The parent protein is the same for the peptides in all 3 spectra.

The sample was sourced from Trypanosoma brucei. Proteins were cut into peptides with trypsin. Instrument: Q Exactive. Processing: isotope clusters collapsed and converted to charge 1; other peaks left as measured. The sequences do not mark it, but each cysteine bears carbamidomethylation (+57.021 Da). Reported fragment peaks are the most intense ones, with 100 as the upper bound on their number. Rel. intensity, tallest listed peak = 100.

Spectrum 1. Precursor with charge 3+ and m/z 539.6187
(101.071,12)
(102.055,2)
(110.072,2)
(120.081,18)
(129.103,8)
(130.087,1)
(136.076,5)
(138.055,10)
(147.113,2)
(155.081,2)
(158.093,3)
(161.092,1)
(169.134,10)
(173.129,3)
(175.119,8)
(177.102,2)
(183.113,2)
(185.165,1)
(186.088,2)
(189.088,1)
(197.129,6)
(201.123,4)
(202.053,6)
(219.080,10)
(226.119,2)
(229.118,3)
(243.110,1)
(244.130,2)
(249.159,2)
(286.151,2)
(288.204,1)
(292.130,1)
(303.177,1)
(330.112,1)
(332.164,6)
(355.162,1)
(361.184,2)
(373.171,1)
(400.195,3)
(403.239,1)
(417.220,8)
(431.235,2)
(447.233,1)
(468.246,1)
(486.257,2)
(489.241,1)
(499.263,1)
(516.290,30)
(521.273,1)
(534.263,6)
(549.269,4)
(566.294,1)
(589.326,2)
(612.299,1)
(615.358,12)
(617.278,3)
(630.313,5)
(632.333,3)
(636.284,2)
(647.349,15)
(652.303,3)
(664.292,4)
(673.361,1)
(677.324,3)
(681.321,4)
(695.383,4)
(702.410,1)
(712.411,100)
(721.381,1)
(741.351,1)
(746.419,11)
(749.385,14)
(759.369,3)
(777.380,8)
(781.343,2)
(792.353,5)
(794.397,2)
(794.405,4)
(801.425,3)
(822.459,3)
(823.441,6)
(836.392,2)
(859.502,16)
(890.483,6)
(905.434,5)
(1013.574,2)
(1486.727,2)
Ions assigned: 101.071 is imm Q; 102.055 is imm E; 120.081 is imm F; 158.093 is y1-NH3; 169.134 is PV-CO internal; 175.119 is y1; 197.129 is PV internal; 201.123 is a2; 226.119 is QP internal; 229.118 is b2; 243.110 is NQ internal; 244.130 is DK internal; 286.151 is y2-NH3; 292.130 is SGF internal; 303.177 is y2; 355.162 is DKE-H2O internal; 373.171 is DKE internal; 400.195 is y3-NH3; 417.220 is y3; 468.246 is b4-H2O; 486.257 is b4; 499.263 is y4-NH3; 516.290 is y4; 566.294 is y10^2+; 612.299 is b6-H2O; 615.358 is y5; 630.313 is b6; 695.383 is y6-NH3; 712.411 is y6; 749.385 is a7; 759.369 is b7-H2O; 777.380 is b7; 823.441 is y7-NH3; 905.434 is b8; 1486.727 is y13-NH3
Ranked matches:
* IDKESGFQPVVNQR (firm)

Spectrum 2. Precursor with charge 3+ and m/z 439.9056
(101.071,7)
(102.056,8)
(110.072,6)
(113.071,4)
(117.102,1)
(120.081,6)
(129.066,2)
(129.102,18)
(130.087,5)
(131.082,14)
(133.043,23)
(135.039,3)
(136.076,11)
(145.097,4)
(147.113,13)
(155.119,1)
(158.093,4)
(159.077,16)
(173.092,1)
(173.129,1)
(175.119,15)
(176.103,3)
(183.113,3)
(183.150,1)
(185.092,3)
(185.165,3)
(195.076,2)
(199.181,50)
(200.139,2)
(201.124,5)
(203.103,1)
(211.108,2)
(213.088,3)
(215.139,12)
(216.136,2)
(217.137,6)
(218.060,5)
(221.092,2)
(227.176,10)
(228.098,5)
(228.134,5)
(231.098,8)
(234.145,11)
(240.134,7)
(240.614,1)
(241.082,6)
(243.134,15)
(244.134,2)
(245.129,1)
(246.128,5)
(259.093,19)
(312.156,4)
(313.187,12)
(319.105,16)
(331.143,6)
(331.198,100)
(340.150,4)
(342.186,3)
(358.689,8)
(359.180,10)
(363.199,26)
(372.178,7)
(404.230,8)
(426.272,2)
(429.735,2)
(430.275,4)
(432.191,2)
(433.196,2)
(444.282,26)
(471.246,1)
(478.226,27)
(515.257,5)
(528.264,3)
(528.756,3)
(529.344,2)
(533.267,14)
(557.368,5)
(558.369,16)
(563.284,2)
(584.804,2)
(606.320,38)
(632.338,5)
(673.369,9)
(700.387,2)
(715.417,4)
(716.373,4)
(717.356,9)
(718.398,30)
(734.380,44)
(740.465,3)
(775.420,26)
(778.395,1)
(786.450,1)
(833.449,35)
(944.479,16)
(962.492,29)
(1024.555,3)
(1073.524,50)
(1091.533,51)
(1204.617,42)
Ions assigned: 101.071 is imm Q; 102.056 is imm E; 158.093 is y1-NH3; 175.119 is y1; 199.181 is a2; 200.139 is VQ-CO internal; 215.139 is LE-CO internal; 227.176 is b2; 228.134 is VQ internal; 231.098 is EE-CO internal; 241.082 is EE-H2O internal; 243.134 is LE internal; 259.093 is EE internal; 358.689 is y6-H2O^2+; 359.180 is y6-NH3^2+; 363.199 is y3; 372.178 is LEE internal; 471.246 is LEEV internal; 478.226 is y4; 606.320 is y5; 716.373 is y6-H2O; 717.356 is y6-NH3; 734.380 is y6; 833.449 is y7; 944.479 is y8-H2O; 962.492 is y8; 1073.524 is y9-H2O; 1091.533 is y9; 1204.617 is y10
Ranked matches:
* LLEEVQKDTSR (firm)

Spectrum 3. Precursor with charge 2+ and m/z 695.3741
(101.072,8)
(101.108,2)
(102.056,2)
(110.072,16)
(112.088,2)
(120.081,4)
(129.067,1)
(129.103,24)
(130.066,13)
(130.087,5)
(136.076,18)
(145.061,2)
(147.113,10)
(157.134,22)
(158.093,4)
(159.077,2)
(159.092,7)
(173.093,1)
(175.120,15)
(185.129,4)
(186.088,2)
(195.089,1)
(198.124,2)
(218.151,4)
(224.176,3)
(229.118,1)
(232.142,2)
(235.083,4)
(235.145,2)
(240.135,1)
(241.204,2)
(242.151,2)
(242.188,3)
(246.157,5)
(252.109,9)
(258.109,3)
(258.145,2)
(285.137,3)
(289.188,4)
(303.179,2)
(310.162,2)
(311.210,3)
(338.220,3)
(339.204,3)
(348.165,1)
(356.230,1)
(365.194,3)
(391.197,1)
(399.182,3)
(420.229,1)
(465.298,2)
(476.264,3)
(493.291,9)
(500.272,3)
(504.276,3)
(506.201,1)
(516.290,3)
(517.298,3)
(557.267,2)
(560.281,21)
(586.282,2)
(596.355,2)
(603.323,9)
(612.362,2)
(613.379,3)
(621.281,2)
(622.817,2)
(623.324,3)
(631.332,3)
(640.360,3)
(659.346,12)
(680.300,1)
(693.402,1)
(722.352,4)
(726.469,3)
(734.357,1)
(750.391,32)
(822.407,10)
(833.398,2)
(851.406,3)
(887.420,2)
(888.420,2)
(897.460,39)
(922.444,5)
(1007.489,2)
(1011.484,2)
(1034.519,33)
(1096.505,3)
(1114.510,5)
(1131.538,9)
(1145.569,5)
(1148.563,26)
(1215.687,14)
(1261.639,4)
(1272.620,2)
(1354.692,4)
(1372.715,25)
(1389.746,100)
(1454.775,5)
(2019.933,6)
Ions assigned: 101.108 is a1; 110.072 is imm H; 112.088 is imm R-NH3; 120.081 is imm F; 158.093 is y1-NH3; 175.120 is y1; 224.176 is b2-H2O; 242.188 is b2; 338.220 is b3-H2O; 339.204 is b3-NH3; 356.230 is b3; 365.194 is LNH internal; 399.182 is NHF internal; 465.298 is a4; 476.264 is b4-NH3; 493.291 is b4; 516.290 is y4; 603.323 is y5; 612.362 is a5; 622.817 is y10-NH3^2+; 631.332 is y10^2+; 640.360 is b5; 750.391 is y6; 897.460 is y7; 1034.519 is y8; 1131.538 is y9-NH3; 1148.563 is y9; 1261.639 is y10; 1389.746 is p
Ranked matches:
* KLNHFFSNLNR (firm)

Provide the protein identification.
Uncharacterized protein (Tb09.211.1150, Q38E40).

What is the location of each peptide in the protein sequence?
LLEEVQKDTSR (58-68), IDKESGFQPVVNQR (87-100), KLNHFFSNLNR (128-138).

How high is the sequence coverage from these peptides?
They cover 20% of the protein, 36 of its 177 residues.